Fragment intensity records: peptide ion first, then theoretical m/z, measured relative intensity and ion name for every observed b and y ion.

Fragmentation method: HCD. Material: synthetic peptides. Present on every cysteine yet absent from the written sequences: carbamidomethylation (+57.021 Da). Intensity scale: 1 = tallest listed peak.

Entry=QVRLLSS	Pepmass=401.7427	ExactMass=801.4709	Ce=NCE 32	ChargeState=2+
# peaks
(106.050 1.00) <y1+>
(193.082 0.89) <y2+>
(249.163 0.03) <b4++>
(349.221 0.29) <b6++>
(384.235 0.45) <b3+>
(497.319 0.61) <b4+>
(575.351 0.59) <y5+>
(610.404 0.55) <b5+>
(674.420 0.21) <y6+>
(697.436 0.23) <b6+>
//

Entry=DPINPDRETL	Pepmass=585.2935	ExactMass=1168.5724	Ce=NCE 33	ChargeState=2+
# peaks
(132.102 0.05) <y1+>
(213.087 0.48) <b2+>
(233.150 0.03) <y2+>
(326.171 0.24) <b3+>
(365.690 0.07) <y6++>
(440.214 0.13) <b4+>
(518.293 0.15) <y4+>
(527.780 0.04) <y9++>
(633.320 0.05) <y5+>
(730.373 1.00) <y6+>
(844.416 0.72) <y7+>
(957.500 0.16) <y8+>
//

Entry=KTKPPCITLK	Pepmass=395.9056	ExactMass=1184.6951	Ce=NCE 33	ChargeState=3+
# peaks
(147.113 0.34) <y1+>
(230.150 0.18) <b2+>
(260.197 0.10) <y2+>
(276.679 0.04) <b5++>
(356.694 0.04) <b6++>
(358.245 0.03) <b3+>
(361.245 0.13) <y3+>
(366.210 0.09) <y6++>
(413.236 0.03) <b7++>
(414.736 0.72) <y7++>
(474.329 0.09) <y4+>
(478.784 0.06) <y8++>
(529.307 0.03) <y9++>
(634.359 0.12) <y5+>
(712.381 0.01) <b6+>
(731.412 0.45) <y6+>
(828.465 1.00) <y7+>
(926.513 0.01) <b8+>
//

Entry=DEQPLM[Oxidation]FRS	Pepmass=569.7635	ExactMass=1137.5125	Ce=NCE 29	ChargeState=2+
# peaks
(106.050 0.01) <y1+>
(245.077 0.28) <b2+>
(262.151 0.04) <y2+>
(335.173 0.02) <y5++>
(373.135 0.14) <b3+>
(383.699 0.18) <y6++>
(409.219 0.11) <y3+>
(447.729 0.02) <y7++>
(470.188 0.01) <b4+>
(556.255 0.09) <y4+>
(669.339 0.07) <y5+>
(766.392 1.00) <y6+>
(894.450 0.07) <y7+>
//

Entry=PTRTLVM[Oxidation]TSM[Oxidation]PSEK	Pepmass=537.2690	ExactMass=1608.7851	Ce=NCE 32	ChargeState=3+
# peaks
(147.113 0.21) <y1+>
(199.108 0.04) <b2+>
(228.632 0.03) <b4++>
(276.155 0.05) <y2+>
(285.174 0.35) <b5++>
(334.708 0.41) <b6++>
(363.187 0.05) <y3+>
(398.181 0.03) <y7++>
(408.226 0.42) <b7++>
(456.257 0.14) <b4+>
(458.750 0.04) <b8++>
(460.240 0.81) <y4+>
(471.699 0.06) <y8++>
(569.341 0.79) <b5+>
(607.276 0.24) <y5+>
(668.409 1.00) <b6+>
(694.308 0.52) <y6+>
(706.350 0.05) <y12++>
(732.347 0.14) <b13++>
(756.873 0.34) <y13++>
(795.355 0.69) <y7+>
(815.444 0.15) <b7+>
(942.391 0.23) <y8+>
//

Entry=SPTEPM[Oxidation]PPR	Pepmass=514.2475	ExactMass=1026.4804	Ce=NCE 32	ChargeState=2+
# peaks
(175.119 0.02) <y1+>
(185.092 0.22) <b2+>
(286.140 0.08) <b3+>
(307.160 0.33) <y5++>
(369.224 0.17) <y3+>
(415.182 0.11) <b4+>
(470.731 0.24) <y8++>
(516.260 0.04) <y4+>
(613.313 1.00) <y5+>
(742.355 0.18) <y6+>
(843.403 0.30) <y7+>
(853.376 0.02) <b8+>
//

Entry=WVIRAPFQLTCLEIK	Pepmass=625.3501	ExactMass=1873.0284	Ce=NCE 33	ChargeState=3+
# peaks
(147.113 0.28) <y1+>
(260.197 0.39) <y2+>
(278.174 0.01) <b4++>
(286.155 0.19) <b2+>
(313.692 0.05) <b5++>
(362.219 0.06) <b6++>
(382.205 0.04) <y6++>
(389.239 0.10) <y3+>
(435.753 0.11) <b7++>
(499.782 0.05) <b8++>
(502.324 0.12) <y4+>
(555.340 0.07) <b4+>
(606.848 0.01) <b10++>
(624.836 0.02) <y10++>
(626.377 0.18) <b5+>
(660.355 0.02) <y11++>
(662.354 0.25) <y5+>
(738.406 0.11) <y12++>
(763.402 0.51) <y6+>
(794.948 1.00) <y13++>
(844.482 0.77) <y14++>
(864.469 0.02) <b14++>
(870.498 0.28) <b7+>
(876.486 0.40) <y7+>
(998.557 0.24) <b8+>
(1004.544 0.09) <y8+>
(1111.641 0.03) <b9+>
(1151.613 0.03) <y9+>
(1248.666 0.03) <y10+>
(1319.703 0.02) <y11+>
//

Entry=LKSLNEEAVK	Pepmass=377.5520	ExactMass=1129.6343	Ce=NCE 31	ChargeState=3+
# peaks
(147.113 1.00) <y1+>
(242.186 0.12) <b2+>
(246.181 0.39) <y2+>
(317.218 0.46) <y3+>
(329.218 0.11) <b3+>
(343.198 0.03) <b6++>
(442.302 0.07) <b4+>
(446.261 0.28) <y4+>
(509.282 0.20) <y9++>
(556.345 0.04) <b5+>
(575.304 0.25) <y5+>
(685.388 0.04) <b6+>
(689.346 0.10) <y6+>
(802.430 0.04) <y7+>
(889.463 0.09) <y8+>
//